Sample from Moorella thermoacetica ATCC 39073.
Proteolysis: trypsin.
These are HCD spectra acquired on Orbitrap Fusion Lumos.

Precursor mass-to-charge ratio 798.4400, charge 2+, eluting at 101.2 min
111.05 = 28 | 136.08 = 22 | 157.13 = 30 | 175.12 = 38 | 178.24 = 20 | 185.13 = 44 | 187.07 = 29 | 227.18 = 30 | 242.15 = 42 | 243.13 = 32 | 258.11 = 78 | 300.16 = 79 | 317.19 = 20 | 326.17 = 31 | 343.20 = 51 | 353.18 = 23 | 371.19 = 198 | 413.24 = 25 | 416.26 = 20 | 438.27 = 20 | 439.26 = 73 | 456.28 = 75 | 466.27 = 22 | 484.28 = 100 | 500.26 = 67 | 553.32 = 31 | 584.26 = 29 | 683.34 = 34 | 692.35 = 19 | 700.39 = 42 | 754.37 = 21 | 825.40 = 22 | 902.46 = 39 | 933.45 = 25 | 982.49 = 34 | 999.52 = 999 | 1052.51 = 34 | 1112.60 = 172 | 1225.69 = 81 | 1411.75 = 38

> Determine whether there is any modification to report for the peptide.
None.

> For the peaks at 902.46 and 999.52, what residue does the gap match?
Gap 97.06: proline (P), residue mass 97.05.

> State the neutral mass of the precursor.
It is 1594.865 Da, since (m/z − 1.00728) × 2 gives that value.

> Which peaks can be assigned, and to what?
175.12  y(1) +R
317.19  y(3) +AA
416.26  y(4) +V
553.32  y(5) +H
700.39  y(6) +F
902.46  y(8) +CV
999.52  y(9) +P
500.26  y(9)²⁺
1112.60  y(10) +L
1225.69  y(11) +L
1411.75  y(13) +GE
185.13  b(2) +IA
242.15  b(3) +G
371.19  b(4) +E
484.28  b(5) +L
982.49  y(9)-NH3
353.18  b(4)-H2O
466.27  b(5)-H2O
157.13  a(2)
343.20  a(4)
456.28  a(5)
187.07  int GE
227.18  int LL
243.13  int EL
258.11  int AGE
300.16  int GEL
413.24  int GELL
584.26  int PCVFH
683.34  int PCVFHV

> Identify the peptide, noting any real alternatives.
IAGELLPCVFHVAAR (99%)

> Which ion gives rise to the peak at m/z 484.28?
mz=484.28; ion=b(5); description=the first 5 residues (IAGEL), charge 1+

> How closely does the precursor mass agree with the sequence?
Error 0.0 ppm vs. calculated m/z 798.4400.

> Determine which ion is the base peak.
The peak at m/z 999.52 is y(9): the last 9 residues (PCVFHVAAR), charge 1+.

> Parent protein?
Pyruvate:ferredoxin oxidoreductase (Moth_0064, Q2RMD6), residues 98 to 112 (not unique: other genes encoding it, 1).